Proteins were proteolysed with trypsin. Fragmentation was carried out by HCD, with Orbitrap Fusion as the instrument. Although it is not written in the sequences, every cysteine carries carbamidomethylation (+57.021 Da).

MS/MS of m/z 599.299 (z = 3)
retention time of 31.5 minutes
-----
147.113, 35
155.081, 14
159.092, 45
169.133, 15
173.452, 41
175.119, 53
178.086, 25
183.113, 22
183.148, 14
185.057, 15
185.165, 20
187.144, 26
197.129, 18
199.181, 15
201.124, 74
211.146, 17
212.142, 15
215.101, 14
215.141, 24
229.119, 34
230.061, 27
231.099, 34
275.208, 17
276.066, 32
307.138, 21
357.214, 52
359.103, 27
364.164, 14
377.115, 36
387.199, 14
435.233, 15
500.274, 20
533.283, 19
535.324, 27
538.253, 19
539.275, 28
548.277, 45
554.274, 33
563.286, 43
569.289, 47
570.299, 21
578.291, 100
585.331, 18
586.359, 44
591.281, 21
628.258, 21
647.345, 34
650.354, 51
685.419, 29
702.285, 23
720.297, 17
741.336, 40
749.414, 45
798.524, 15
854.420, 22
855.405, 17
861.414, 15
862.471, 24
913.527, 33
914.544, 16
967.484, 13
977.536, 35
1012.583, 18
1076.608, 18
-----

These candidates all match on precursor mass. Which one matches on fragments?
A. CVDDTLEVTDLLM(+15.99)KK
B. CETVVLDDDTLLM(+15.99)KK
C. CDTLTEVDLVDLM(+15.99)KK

Option: C; peptide: CDTLTEVDLVDLM(+15.99)KK.

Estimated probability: 99%
Annotated peaks:
147.113 y1
275.208 y2
535.324 y4
650.354 y5
749.414 y6
977.536 y8
1076.608 y9
276.066 b2
377.115 b3
720.297 b6
586.359 y5-CH4SO
359.103 b3-H2O
702.285 b6-H2O